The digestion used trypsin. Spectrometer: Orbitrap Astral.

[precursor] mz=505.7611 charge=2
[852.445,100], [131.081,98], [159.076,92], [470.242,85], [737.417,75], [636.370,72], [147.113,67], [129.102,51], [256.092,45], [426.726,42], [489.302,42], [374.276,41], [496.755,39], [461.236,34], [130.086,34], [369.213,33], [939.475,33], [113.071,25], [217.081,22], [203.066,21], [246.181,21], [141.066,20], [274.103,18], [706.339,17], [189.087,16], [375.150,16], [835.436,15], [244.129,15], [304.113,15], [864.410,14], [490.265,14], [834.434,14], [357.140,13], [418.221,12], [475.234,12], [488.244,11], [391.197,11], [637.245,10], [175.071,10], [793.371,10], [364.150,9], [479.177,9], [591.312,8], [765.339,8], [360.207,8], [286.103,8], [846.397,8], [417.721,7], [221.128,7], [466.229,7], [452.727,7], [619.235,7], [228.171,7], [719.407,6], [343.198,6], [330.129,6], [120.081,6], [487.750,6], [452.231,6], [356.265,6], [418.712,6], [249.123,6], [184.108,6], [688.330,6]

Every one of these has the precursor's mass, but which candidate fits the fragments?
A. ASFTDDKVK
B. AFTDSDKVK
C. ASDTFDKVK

C, that is, ASDTFDKVK.

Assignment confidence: confident, 99%
Peak labels:
  147.11 y1
  246.18 y2
  374.28 y3
  489.30 y4
  636.37 y5
  737.42 y6
  369.21 y6^2+
  852.45 y7
  426.73 y7^2+
  939.48 y8
  470.24 y8^2+
  159.08 b2
  274.10 b3
  375.15 b4
  637.25 b6
  765.34 b7
  864.41 b8
  129.10 y1-H2O
  130.09 y1-NH3
  228.17 y2-H2O
  356.27 y3-H2O
  719.41 y6-H2O
  360.21 y6-H2O^2+
  834.43 y7-H2O
  417.72 y7-H2O^2+
  461.24 y8-H2O^2+
  141.07 b2-H2O
  256.09 b3-H2O
  357.14 b4-H2O
  619.24 b6-H2O
  846.40 b8-H2O
  131.08 a2
  496.76 precursor-H2O^2+
  175.07 int. SD-CO
  189.09 int. DT-CO
  203.07 int. SD
  217.08 int. DT
  221.13 int. TF-CO
  244.13 int. DK
  249.12 int. TF
  286.10 int. SDT-H2O
  304.11 int. SDT
  343.20 int. DKV
  364.15 int. DTF
  391.20 int. FDK
  479.18 int. DTFD
  490.27 int. FDKV
  120.08 Imm-F